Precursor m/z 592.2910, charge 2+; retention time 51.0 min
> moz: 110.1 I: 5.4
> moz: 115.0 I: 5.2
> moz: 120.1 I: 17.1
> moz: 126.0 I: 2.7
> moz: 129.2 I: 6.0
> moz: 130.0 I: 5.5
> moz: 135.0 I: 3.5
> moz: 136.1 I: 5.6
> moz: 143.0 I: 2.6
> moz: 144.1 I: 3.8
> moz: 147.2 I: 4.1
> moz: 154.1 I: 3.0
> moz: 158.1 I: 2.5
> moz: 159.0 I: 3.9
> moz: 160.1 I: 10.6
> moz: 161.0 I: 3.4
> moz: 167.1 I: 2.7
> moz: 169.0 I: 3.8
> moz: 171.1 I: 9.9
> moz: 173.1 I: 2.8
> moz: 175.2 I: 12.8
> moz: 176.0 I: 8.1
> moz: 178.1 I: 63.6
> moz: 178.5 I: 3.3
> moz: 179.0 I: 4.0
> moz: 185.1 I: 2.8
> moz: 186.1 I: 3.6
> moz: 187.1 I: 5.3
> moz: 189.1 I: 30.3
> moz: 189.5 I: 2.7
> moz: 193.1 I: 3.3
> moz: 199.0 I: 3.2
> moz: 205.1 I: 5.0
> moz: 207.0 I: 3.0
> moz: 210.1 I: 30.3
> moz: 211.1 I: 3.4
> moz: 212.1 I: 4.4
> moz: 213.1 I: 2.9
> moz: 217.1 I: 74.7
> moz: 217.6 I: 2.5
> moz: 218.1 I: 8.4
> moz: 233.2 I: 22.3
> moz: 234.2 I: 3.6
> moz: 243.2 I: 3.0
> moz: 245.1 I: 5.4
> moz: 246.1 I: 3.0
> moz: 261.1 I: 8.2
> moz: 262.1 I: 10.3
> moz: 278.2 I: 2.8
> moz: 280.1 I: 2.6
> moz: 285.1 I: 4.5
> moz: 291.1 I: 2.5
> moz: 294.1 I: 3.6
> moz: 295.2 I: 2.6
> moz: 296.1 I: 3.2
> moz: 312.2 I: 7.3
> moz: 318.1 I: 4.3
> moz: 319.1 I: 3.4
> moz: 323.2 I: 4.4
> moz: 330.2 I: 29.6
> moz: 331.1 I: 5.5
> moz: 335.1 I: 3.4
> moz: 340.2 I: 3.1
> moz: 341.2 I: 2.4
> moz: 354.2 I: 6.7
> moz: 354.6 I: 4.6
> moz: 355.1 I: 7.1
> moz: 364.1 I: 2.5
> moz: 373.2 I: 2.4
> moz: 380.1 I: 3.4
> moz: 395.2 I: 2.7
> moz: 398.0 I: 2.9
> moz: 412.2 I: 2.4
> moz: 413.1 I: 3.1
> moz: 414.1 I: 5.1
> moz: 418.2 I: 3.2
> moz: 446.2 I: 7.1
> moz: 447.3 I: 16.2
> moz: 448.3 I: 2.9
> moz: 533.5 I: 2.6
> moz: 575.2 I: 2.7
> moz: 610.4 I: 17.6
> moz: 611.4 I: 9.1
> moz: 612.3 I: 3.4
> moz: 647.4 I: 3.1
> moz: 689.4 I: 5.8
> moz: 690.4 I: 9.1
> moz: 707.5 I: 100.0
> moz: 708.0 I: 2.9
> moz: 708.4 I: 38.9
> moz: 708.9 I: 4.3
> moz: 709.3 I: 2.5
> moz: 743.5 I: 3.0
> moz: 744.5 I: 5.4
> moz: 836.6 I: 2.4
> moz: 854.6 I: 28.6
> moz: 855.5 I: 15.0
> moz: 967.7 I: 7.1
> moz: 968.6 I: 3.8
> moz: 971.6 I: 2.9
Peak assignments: 175.2: y1, 262.1: y2, 447.3: y4, 610.4: y5, 707.5: y6, 854.6: y7, 217.1: b2, 330.2: b3, 689.4: y6-H2O, 690.4: y6-NH3, 199.0: b2-H2O, 312.2: b3-H2O, 189.1: a2, 120.1: F immonium, 136.1: Y immonium, 448.3: y4 M+1, 611.4: y5 M+1, 855.5: y7 M+1
Likeliest peptide: SELFPYGQSR
Confidence: 99%
Could also be: none
Modifications: none | Calculated mass: 1182.5669 Da | Precursor mass error: +0.4 ppm | Intensity explained: 46% | Bond coverage: 7 of 9 | Specificity: one end was not made by the enzyme

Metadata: Protease used: trypsin. The peptide ions were fragmented by HCD. The fragment scans are low resolution (about ±0.5 m/z).